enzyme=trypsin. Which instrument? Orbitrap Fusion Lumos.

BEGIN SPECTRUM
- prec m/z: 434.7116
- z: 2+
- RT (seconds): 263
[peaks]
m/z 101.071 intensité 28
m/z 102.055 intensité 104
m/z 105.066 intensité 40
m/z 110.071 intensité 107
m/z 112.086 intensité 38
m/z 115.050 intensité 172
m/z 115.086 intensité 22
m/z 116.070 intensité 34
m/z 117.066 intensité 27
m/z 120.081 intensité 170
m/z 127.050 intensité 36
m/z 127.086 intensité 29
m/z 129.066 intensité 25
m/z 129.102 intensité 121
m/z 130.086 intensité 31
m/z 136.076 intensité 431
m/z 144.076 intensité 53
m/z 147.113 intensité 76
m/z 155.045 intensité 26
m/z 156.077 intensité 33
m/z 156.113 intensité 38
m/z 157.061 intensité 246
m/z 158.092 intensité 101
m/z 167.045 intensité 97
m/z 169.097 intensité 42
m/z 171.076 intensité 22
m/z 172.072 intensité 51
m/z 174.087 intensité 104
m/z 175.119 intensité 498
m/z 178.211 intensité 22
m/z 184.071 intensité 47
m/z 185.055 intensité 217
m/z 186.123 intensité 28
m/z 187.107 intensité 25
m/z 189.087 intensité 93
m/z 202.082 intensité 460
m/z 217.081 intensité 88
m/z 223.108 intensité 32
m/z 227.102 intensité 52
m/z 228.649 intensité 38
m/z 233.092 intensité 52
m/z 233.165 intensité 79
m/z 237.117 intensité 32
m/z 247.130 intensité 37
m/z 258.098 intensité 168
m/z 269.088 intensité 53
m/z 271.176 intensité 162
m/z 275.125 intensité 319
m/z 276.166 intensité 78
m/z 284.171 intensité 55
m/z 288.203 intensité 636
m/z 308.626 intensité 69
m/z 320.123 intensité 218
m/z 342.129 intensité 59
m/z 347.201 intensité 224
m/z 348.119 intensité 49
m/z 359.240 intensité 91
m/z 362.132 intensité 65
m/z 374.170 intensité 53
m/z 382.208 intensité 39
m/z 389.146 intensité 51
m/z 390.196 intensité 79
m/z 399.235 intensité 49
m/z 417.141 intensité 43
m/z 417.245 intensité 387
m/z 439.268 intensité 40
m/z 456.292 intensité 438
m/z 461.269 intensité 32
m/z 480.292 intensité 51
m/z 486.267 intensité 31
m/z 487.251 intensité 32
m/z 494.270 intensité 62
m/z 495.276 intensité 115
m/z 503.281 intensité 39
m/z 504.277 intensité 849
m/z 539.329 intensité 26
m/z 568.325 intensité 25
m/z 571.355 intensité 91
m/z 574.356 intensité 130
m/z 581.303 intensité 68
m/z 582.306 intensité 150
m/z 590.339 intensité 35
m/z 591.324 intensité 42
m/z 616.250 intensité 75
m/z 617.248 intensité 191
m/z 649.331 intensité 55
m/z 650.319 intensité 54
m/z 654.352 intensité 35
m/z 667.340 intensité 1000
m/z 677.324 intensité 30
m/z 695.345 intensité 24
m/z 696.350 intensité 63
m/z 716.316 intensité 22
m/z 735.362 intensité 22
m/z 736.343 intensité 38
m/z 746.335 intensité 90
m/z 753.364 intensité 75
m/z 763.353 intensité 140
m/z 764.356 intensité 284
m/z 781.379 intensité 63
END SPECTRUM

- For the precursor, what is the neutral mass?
  Mass (neutral) 867.409 Da, computed as (m/z − 1.00728) × 2.

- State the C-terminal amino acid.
  Arginine, i.e. R.

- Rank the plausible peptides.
  SNYSELR
Confidence: firm

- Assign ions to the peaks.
  imm E at 102.055 | imm R-NH3 at 112.086 | imm Y at 136.076 | y1-NH3 at 158.092 | a2 at 174.087 | y1 at 175.119 | b2-H2O at 184.071 | b2-NH3 at 185.055 | int(SE-CO) at 189.087 | b2 at 202.082 | int(SE) at 217.081 | y2-NH3 at 271.176 | y2 at 288.203 | b3-NH3 at 348.119 | y3-H2O at 399.235 | y3 at 417.245 | y4-H2O at 486.267 | y4-NH3 at 487.251 | y4 at 504.277 | y5-H2O at 649.331 | y5-NH3 at 650.319 | y5 at 667.340 | y6-NH3 at 764.356 | y6 at 781.379

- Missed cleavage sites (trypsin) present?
  None present.

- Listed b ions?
  b2.